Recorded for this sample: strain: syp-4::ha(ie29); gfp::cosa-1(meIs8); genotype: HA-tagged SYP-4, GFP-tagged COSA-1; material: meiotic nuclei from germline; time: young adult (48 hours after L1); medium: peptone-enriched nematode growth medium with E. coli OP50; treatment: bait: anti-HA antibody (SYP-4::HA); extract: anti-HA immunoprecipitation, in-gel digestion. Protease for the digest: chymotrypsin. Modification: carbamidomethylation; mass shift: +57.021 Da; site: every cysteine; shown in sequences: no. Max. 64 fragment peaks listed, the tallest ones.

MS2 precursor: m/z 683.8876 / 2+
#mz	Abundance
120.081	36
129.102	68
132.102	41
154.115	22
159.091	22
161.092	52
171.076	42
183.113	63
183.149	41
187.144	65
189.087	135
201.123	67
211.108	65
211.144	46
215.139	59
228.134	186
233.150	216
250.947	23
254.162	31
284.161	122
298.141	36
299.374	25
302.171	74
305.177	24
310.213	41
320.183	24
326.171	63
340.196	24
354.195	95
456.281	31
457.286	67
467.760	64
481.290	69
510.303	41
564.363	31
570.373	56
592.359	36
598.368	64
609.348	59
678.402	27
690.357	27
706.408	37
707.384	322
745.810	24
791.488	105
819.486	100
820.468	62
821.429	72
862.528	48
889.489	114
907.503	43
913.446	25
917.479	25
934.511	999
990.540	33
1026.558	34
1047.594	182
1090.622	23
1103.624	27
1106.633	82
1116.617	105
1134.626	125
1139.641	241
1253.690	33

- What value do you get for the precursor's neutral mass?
  Subtract 1.00728 from the m/z and multiply the result by 2: 1365.761 Da.

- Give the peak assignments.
  - y1, 132.10
- y2, 233.15
- y3, 320.18
- y10, 1139.64
- y11, 1253.69
- b2, 228.13
- b4, 481.29
- b5, 609.35
- b6, 706.41
- b7, 819.49
- b8, 934.51
- b8^2, 467.76
- b9, 1047.59
- b10, 1134.63
- y2-H2O, 215.14
- y3-H2O, 302.17
- b2-NH3, 211.11
- b8-NH3, 917.48
- b10-H2O, 1116.62
- a6, 678.40
- a7, 791.49
- a10, 1106.63
- int(ST-CO), 161.09
- int(ST-H2O), 171.08
- int(IS-H2O), 183.11
- int(PI-CO), 183.15
- int(ST), 189.09
- int(IS), 201.12
- int(PI), 211.14
- int(PR), 254.16
- int(PID), 326.17
- int(PRQPI), 592.36
- int(PRQPID), 707.38

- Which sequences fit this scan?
  INPRQPIDISTL - 99%

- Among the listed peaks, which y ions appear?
  y1, y2, y3, y10 and y11.

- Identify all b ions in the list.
  b2, b4, b5, b6, b7, b8, b9 and b10.

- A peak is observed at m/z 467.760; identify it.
  The identity of the m/z 467.760 peak is b8^2: the first 8 residues (INPRQPID), charge 2+.